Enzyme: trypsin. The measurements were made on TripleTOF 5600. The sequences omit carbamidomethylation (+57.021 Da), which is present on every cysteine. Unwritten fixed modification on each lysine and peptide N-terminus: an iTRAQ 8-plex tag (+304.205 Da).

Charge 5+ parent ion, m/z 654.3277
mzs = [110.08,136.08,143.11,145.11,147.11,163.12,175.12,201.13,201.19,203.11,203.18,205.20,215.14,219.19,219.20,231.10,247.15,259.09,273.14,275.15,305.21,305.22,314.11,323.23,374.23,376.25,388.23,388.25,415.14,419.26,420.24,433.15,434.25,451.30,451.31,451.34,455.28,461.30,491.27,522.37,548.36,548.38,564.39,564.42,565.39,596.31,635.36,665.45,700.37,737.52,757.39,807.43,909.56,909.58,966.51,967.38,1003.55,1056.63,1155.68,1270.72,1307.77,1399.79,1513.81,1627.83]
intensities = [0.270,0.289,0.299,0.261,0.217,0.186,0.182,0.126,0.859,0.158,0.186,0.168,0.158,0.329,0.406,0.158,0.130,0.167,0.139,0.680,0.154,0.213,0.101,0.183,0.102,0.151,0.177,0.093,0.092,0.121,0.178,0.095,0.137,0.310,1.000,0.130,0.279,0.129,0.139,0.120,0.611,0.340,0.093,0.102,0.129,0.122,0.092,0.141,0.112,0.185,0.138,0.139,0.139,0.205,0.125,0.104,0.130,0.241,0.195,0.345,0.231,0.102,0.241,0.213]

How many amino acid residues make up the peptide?
Residue count: 21.

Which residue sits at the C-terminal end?
Lysine, symbol K.

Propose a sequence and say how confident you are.
KGDFVDENNATTESDIEETLK (confidence 0.99)

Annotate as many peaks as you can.
433.15 [int TESD]; 451.31 [y1]; 455.28 [b3 2+]; 665.45 [y3]; 700.37 [b7 2+]; 737.52 [b1]; 909.56 [b3]; 1056.63 [b4]; 1155.68 [b5]; 1270.72 [b6]; 1399.79 [b7]; 1513.81 [b8]; 1627.83 [b9]

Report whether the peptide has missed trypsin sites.
1 altogether: after K1.

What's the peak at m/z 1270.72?
m/z 1270.72 corresponds to b6, i.e. the first 6 residues (KGDFVD), charge 1+.

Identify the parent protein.
phosphoenolpyruvate carboxylase (Ahy_A07g037253, A0A445CI83), residues 123 to 143 (not unique: other genes encoding it, 1).